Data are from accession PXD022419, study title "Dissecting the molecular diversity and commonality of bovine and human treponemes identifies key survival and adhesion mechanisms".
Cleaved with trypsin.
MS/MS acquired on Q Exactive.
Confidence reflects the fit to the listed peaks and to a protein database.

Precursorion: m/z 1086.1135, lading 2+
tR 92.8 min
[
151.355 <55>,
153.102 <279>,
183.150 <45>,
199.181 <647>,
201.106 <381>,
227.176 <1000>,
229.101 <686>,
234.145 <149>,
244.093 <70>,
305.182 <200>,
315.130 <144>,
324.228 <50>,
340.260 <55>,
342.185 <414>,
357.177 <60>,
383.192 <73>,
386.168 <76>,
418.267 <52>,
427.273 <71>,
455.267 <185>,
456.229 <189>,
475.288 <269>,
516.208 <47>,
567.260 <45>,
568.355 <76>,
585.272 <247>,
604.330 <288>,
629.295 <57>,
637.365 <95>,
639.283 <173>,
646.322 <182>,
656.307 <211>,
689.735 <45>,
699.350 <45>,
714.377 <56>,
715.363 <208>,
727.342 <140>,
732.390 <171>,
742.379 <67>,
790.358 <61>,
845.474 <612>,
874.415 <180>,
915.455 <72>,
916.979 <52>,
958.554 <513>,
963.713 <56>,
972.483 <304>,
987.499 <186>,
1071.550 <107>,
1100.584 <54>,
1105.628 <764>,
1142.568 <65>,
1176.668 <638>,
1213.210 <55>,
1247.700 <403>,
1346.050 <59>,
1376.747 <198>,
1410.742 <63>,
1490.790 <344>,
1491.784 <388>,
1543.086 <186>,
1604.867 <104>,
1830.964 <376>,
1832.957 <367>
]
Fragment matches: y2+ (234.145); y3+ (305.182); y4+ (418.267); y5+ (475.288); y6+ (604.330); y7+ (732.390); y8+ (845.474); y9+ (958.554); y10+ (1105.628); y11+ (1176.668); y12+ (1247.700); y13+ (1376.747); y14+ (1490.790); b2+ (227.176); b3+ (340.260); b5+ (568.355); y7-H2O+ (714.377); y7-NH3+ (715.363); a2+ (199.181); int PM-CO (201.106); int PM (229.101); int NE (244.093); int NEA (315.130); int LIP (324.228); int IPM (342.185); int INE (357.177); int NEAA (386.168); int LIPM (455.267); int PMIN (456.229); int PMINE (585.272); int PMINEA (656.307); y14+ isotope (1491.784)
Best candidate: ILIPMINEAAFILQEGIASK [0.99]
PTMs: none
Formula: C100H167N23O28S
Calculated mass: 2170.2072 Da
Cleavages seen: 16 of 19
Observed mass: 2170.212 Da
Order not fixed by the main ion series: P4-M5, S19-K20